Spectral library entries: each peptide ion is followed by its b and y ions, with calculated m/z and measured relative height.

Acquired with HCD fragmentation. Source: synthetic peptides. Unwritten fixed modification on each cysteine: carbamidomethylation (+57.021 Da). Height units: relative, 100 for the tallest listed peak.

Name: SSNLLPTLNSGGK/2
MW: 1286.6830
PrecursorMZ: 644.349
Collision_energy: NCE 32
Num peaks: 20
147.113 1 y(1)
175.071 2 b(2)
204.134 1 y(2)
261.156 2 y(3)
288.161 1 y(6)²⁺
289.114 34 b(3)
348.188 6 y(4)
387.211 3 y(8)²⁺
402.198 31 b(4)
443.753 1 y(9)²⁺
462.231 10 y(5)
515.282 6 b(5)
557.317 1 y(11)²⁺
575.315 6 y(6)
612.335 1 b(6)
676.362 4 y(7)
773.415 100 y(8)
886.499 16 y(9)
999.583 2 y(10)
1113.626 1 y(11)

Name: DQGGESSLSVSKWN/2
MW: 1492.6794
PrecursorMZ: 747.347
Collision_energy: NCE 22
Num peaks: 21
133.061 97 y(1)
244.093 73 b(2)
301.114 16 b(3)
319.140 61 y(2)
447.235 49 y(3)
487.178 28 b(5)
534.267 100 y(4)
625.804 16 y(12)²⁺
633.336 73 y(5)
681.320 99 b(13)²⁺
689.833 22 y(13)²⁺
720.367 89 y(6)
774.326 34 b(8)
833.452 30 y(7)
920.484 64 y(8)
960.427 24 b(10)
1007.516 37 y(9)
1047.459 24 b(11)
1175.554 23 b(12)
1250.601 56 y(12)
1361.633 16 b(13)

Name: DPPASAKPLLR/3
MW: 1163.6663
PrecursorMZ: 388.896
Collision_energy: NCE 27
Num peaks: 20
175.119 6 y(1)
213.087 10 b(2)
249.674 13 y(4)²⁺
288.203 3 y(2)
310.140 1 b(3)
313.721 2 y(5)²⁺
349.240 1 y(6)²⁺
381.177 1 b(4)
392.756 18 y(7)²⁺
401.287 4 y(3)
428.274 23 y(8)²⁺
476.801 100 y(9)²⁺
498.340 48 y(4)
525.327 4 y(10)²⁺
539.246 1 b(6)
626.435 7 y(5)
697.472 6 y(6)
784.504 21 y(7)
855.541 9 y(8)
952.594 1 y(9)

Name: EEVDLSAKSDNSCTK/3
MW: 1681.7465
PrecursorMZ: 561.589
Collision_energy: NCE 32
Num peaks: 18
147.113 7 y(1)
248.160 8 y(2)
259.092 14 b(2)
408.191 5 y(3)
470.214 24 y(8)²⁺
495.223 6 y(4)
505.732 19 y(9)²⁺
549.248 75 y(10)²⁺
605.790 54 y(11)²⁺
609.266 12 y(5)
663.304 100 y(12)²⁺
712.838 37 y(13)²⁺
724.293 11 y(6)
777.359 5 y(14)²⁺
811.325 55 y(7)
939.420 17 y(8)
1010.457 9 y(9)
1097.489 9 y(10)

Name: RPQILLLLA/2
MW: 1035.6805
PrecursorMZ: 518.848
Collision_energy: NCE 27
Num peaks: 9
203.139 24 y(2)
316.223 3 y(3)
361.240 22 b(6)²⁺
417.782 20 b(7)²⁺
474.324 5 b(8)²⁺
608.388 6 b(5)
721.472 41 b(6)
834.556 100 b(7)
947.640 5 b(8)

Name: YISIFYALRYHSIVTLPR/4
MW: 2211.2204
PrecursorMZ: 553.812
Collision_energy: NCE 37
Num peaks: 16
175.119 11 y(1)
272.172 11 y(2)
277.155 8 b(2)
486.303 19 y(4)
576.315 4 b(14)³⁺
585.372 25 y(5)
621.359 4 y(10)²⁺
677.901 10 y(11)²⁺
698.456 4 y(6)
713.420 37 y(12)²⁺
785.488 18 y(7)
794.952 59 y(13)²⁺
868.486 100 y(14)²⁺
922.547 4 y(8)
968.544 9 y(16)²⁺
1085.610 4 y(9)

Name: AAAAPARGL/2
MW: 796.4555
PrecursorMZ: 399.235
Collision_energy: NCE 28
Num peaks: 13
132.102 2 y(1)
143.081 33 b(2)
214.119 43 b(3)
257.161 42 y(5)²⁺
285.156 5 b(4)
292.679 5 y(6)²⁺
328.198 1 y(7)²⁺
345.224 1 y(3)
416.262 4 y(4)
513.314 100 y(5)
584.352 27 y(6)
655.389 47 y(7)
726.426 3 y(8)

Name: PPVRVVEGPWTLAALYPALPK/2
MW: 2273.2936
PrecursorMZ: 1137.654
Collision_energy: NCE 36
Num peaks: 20
147.113 18 y(1)
244.166 100 y(2)
294.181 8 b(3)
357.250 14 y(3)
450.282 9 b(4)
525.340 31 y(5)
559.311 11 b(10)²⁺
609.835 44 b(11)²⁺
648.419 7 b(6)
666.377 19 b(12)²⁺
688.403 8 y(6)
701.896 42 b(13)²⁺
737.414 27 b(14)²⁺
777.462 33 b(7)
834.483 8 b(8)
1117.615 10 b(10)
1218.663 9 b(11)
1473.821 10 b(14)
1586.905 14 b(15)
1749.969 13 b(16)